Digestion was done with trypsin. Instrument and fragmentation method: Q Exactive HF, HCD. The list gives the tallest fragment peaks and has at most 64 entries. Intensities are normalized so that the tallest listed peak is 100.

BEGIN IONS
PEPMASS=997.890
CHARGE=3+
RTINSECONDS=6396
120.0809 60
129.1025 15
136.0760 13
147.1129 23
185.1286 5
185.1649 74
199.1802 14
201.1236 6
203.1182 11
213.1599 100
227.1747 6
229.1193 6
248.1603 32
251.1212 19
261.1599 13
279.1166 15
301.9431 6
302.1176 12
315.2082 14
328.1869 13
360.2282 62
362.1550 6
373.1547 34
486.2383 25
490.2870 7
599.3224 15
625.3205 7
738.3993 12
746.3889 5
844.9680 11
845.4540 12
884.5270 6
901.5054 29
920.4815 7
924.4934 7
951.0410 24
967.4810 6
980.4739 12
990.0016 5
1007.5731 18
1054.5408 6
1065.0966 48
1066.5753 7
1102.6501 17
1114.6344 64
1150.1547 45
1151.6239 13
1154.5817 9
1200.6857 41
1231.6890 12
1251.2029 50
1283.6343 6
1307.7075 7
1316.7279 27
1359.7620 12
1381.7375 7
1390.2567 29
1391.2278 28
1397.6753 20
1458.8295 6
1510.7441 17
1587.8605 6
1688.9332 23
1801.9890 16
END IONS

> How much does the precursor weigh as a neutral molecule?
2990.648 Da [(m/z − 1.00728) × 3].

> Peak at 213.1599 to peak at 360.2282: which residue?
The match is phenylalanine (F): gap 147.0683, residue mass 147.0684.

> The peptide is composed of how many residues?
Residue count: 26.

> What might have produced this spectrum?
VLFMTTAVDLVITEVQEPVRFLLETK
Certainty: 0.99

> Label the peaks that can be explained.
120.0809 → immonium F
129.1025 → y1-H2O
147.1129 → y1
185.1649 → a2
199.1802 → internal LL-CO
201.1236 → internal DL-CO
213.1599 → b2
227.1747 → internal LL
229.1193 → internal DL
248.1603 → y2
251.1212 → internal FM-CO
261.1599 → internal LF
279.1166 → internal FM
328.1869 → internal VDL
360.2282 → b3
490.2870 → y4
746.3889 → b7-H2O
844.9680 → y14++
845.4540 → b8-H2O
901.5054 → y15++
951.0410 → y16++
1007.5731 → y17++
1065.0966 → y18++
1102.6501 → y9
1114.6344 → y19++
1150.1547 → y20++
1200.6857 → y21++
1231.6890 → y10
1251.2029 → y22++
1307.7075 → y23-H2O++
1316.7279 → y23++
1359.7620 → y11
1381.7375 → y24-NH3++
1390.2567 → y24++
1458.8295 → y12
1587.8605 → y13
1688.9332 → y14
1801.9890 → y15

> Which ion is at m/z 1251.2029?
That's y22++ at m/z 1251.2029, in other words the last 22 residues (TTAVDLVITEVQEPVRFLLETK), charge 2+.